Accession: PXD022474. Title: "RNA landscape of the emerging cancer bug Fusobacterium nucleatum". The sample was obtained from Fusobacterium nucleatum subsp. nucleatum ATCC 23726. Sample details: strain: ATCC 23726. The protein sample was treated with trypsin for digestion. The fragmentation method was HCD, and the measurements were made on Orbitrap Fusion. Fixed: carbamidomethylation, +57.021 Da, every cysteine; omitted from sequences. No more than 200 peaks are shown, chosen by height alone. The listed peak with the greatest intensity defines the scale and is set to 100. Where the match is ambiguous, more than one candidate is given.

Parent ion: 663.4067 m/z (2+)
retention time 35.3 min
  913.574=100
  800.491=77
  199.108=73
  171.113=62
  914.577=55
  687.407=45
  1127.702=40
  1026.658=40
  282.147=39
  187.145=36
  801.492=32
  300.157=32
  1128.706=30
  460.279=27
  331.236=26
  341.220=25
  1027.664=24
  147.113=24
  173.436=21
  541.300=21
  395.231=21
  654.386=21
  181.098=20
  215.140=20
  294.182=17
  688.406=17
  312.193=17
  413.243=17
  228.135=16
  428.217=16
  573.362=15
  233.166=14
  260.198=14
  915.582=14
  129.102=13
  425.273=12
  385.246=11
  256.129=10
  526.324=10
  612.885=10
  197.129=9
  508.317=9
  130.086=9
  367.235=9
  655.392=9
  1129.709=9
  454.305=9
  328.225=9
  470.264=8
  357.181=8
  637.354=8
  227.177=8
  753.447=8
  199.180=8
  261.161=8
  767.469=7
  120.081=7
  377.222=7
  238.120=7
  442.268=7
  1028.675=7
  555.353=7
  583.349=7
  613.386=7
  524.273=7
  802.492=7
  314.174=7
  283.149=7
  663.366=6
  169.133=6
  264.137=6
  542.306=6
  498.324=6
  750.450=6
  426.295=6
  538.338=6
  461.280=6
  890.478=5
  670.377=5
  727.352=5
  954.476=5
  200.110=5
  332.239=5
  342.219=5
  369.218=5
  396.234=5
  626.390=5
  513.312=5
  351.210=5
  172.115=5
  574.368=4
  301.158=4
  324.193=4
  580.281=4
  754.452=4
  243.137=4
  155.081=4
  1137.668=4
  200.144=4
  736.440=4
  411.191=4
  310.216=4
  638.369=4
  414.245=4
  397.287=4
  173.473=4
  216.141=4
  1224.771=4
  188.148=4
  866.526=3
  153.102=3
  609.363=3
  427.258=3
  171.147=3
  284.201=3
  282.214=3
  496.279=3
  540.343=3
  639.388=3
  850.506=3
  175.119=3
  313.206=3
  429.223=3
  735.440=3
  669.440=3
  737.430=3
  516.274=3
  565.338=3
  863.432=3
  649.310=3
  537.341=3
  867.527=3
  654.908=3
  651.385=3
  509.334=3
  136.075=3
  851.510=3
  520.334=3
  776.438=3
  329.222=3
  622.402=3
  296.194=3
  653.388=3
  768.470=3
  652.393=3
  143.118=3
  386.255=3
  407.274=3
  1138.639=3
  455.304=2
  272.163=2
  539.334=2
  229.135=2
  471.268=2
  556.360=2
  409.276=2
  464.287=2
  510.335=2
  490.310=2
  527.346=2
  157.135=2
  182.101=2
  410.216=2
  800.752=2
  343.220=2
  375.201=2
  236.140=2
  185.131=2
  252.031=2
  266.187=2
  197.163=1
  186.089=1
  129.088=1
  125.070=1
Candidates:
1. TPTILLNIEALK (confidence 99%)
Elemental formula: C61H108N14O18; Monoisotopic mass: 1324.7966 Da; Explained intensity: 74%; Bond coverage: 11 of 11; From protein: Alanine racemase domain protein (HMPREF0397_0197, D5RAG2); Taxon: Fusobacterium nucleatum; Neutral mass: 1324.799 Da
Identified fragments: 913.574 [y8], 800.491 [y7], 199.108 [b2], 171.113 [a2], 914.577 [y8 M+1], 687.407 [y6], 1127.702 [y10], 1026.658 [y9], 282.147 [b3-H2O], 187.145 [int(TI-CO)], 801.492 [y7 M+1], 300.157 [b3], 1128.706 [y10 M+1], 460.279 [y4], 331.236 [y3], 341.220 [int(LLN)], 1027.664 [y9 M+1], 147.113 [y1], 395.231 [b4-H2O], 181.098 [b2-H2O], 215.140 [int(TI)], 294.182 [int(PTI-H2O)], 688.406 [y6 M+1], 312.193 [int(PTI)], 413.243 [b4], 228.135 [int(LN)], 428.217 [int(NIEA)], 573.362 [y5], 260.198 [y2], 915.582 [y8 M+2], 129.102 [y1-H2O], 385.246 [a4], 526.324 [b5], 612.885 [y11++], 197.129 [int(TI-H2O)], 508.317 [b5-H2O], 130.086 [y1-NH3], 1129.709 [y10 M+2], 454.305 [int(ILLN)], 328.225 [int(TIL)], 470.264 [int(LNIE)], 357.181 [int(NIE)], 227.177 [int(IL)], 753.447 [b7], 199.180 [int(IL-CO)], 442.268 [y4-H2O], 1028.675 [y9 M+2], 555.353 [y5-H2O], 613.386 [y11++ M+1], 802.492 [y7 M+2], 314.174 [int(IEA)], 283.149 [b3-H2O M+1], 461.280 [y4 M+1], 670.377 [y6-NH3], 200.110 [b2 M+1], 332.239 [y3 M+1], 396.234 [b4-H2O M+1], 172.115 [a2 M+1], 574.368 [y5 M+1], 301.158 [b3 M+1], 754.452 [b7 M+1], 243.137 [int(IE)], 310.216 [int(TIL-H2O)], 414.245 [b4 M+1], 216.141 [int(TI) M+1], 1224.771 [y11], 188.148 [int(TI-CO) M+1], 427.258 [int(IEAL)], 429.223 [int(NIEA) M+1], 735.440 [b7-H2O], 455.304 [int(ILLN) M+1], 272.163 [a3], 471.268 [int(LNIE) M+1], 556.360 [y5-H2O M+1], 157.135 [int(AL-CO)], 182.101 [b2-H2O M+1], 185.131 [int(AL)]